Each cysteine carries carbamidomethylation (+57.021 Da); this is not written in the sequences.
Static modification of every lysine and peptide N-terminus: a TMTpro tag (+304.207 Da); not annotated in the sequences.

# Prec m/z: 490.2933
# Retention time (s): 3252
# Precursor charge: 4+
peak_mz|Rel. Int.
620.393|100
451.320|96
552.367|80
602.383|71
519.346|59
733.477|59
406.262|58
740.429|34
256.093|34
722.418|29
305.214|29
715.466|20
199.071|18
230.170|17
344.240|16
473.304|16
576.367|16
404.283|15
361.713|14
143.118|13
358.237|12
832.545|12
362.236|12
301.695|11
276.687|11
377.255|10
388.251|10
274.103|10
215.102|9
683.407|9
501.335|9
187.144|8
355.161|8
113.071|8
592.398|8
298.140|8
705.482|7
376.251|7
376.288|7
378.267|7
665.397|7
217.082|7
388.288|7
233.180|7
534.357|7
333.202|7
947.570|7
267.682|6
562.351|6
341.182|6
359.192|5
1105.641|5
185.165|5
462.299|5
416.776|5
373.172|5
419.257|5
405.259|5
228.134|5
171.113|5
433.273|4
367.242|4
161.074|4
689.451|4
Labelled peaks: int. GI-CO 143.118, int. GI 171.113, int. DT-H2O 199.071, int. VD 215.102, int. DT 217.082, int. GIG 228.134, int. DTG-H2O 256.093, y2-H2O(2+) 267.682, int. DTG 274.103, y2(2+) 276.687, cleaved tag 305.214, y3-H2O(2+) 333.202, y4-H2O(2+) 361.713, int. VDTG 373.172, a1 378.267, b1 406.262, y1 451.320, b2-H2O 501.335, b2 519.346, y2-H2O 534.357, y2 552.367, a3 592.398, b3-H2O 602.383, b3 620.393, y3-H2O 665.397, y3 683.407, a4 705.482, b4-H2O 715.466, y4-H2O 722.418, b4 733.477, y4 740.429, b5 832.545, b6 947.570, b8 1105.641
Assignment: TLTIVDTGIGMTK
ID confidence: 50%
Runners-up: TLTLVDTGIGMTK, probability 50%
Neutral mass: 1957.144 Da

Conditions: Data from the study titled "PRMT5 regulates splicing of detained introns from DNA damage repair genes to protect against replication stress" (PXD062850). The sample was taken from Homo sapiens. Sample details: material: Merkel cell carcinoma cells. The proteins had been digested by trypsin. Instrument: Orbitrap Eclipse; fragmentation: HCD.